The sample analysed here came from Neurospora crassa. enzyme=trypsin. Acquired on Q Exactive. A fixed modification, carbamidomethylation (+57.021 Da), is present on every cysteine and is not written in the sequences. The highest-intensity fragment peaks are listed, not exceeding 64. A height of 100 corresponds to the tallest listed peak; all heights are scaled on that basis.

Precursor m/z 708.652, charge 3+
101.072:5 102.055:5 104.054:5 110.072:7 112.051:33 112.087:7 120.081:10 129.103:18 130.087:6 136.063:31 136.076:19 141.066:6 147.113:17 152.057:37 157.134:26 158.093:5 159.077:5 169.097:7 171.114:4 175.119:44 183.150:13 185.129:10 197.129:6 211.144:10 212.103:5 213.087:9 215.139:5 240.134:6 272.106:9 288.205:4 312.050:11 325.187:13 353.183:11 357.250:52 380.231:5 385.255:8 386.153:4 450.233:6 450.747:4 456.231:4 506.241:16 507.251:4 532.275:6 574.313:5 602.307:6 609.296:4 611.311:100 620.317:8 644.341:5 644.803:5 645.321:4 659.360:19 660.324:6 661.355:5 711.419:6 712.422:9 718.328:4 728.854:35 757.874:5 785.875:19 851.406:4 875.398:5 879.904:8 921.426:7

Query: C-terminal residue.
Arginine [R].

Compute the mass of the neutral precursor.
2122.934 Da, calculated as (m/z − 1.00728) × 3.

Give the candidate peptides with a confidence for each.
{"ALT(+79.97)GMNPAASQQRPDMAER": "confident, 99%"}

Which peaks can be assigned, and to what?
101.07 imm Q; 102.06 imm E; 104.05 imm M; 112.09 imm R-NH3; 157.13 a2; 158.09 y1-NH3; 175.12 y1; 185.13 b2; 240.13 int. PAA; 325.19 b4-H3PO4; 456.23 b5-H3PO4; 506.24 y4; 609.30 y10++; 644.80 y11++; 718.33 y6; 728.85 y13++; 785.88 y14++; 851.41 y15++; 879.90 y16++; 921.43 y17-H3PO4++

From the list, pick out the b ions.
b2.

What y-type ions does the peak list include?
y1, y4, y6, y10, y11, y13, y14, y15 and y16.

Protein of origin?
Involucrin repeat protein (NCU02793, V5IQQ3), residues 5250 to 5268.

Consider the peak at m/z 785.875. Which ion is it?
Assignment for m/z 785.875: y14++, i.e. the last 14 residues (NPAASQQRPDMAER), charge 2+.